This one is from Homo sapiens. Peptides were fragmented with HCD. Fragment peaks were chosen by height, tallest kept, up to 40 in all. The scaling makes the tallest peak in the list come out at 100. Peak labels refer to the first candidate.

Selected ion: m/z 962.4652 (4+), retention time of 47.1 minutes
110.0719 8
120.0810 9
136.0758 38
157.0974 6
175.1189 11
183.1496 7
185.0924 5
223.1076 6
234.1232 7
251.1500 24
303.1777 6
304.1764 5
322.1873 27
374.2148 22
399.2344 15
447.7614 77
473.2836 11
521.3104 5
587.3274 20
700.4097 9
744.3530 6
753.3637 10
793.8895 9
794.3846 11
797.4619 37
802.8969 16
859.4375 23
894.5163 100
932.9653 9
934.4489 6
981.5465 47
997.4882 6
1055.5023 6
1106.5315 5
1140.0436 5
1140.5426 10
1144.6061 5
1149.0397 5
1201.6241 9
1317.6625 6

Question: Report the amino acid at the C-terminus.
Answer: R = arginine.

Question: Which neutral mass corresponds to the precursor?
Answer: Evaluating 4 × (m/z − 1.00728) gives 3845.832 Da.

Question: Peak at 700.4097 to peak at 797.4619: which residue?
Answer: Observed difference: 97.0522. Matching residue: proline (P). Residue mass: 97.0528.

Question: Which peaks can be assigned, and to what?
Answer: y1 175.1189 | y2 303.1777 | y3 374.2148 | y4 473.2836 | y5 587.3274 | y6 700.4097 | y7 797.4619 | y7(2+) 399.2344 | y8 894.5163 | y8(2+) 447.7614 | y9 981.5465 | y10 1144.6061 | y11 1201.6241 | b2 251.1500 | b3 322.1873 | b13(2+) 753.3637 | b14(2+) 802.8969 | b15(2+) 859.4375 | b16(2+) 932.9653 | b17(2+) 997.4882 | b20(2+) 1149.0397 | b3-H2O 304.1764 | b13-H2O(2+) 744.3530 | b14-H2O(2+) 793.8895 | b14-NH3(2+) 794.3846 | b20-H2O(2+) 1140.0436 | internal SP-CO 157.0974 | internal SP 185.0924 | internal PPLNV 521.3104 | imm(H) 110.0719 | imm(F) 120.0810 | imm(Y) 136.0758 | b20-H2O(2+) M+1 1140.5426

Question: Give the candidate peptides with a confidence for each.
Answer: IHAPPQRPQDDYSVLFEDTSYADGYSPPLNVAQR (prob. 0.99)

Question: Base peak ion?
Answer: Peak at m/z 894.5163, assigned y8: the last 8 residues (PPLNVAQR), charge 1+.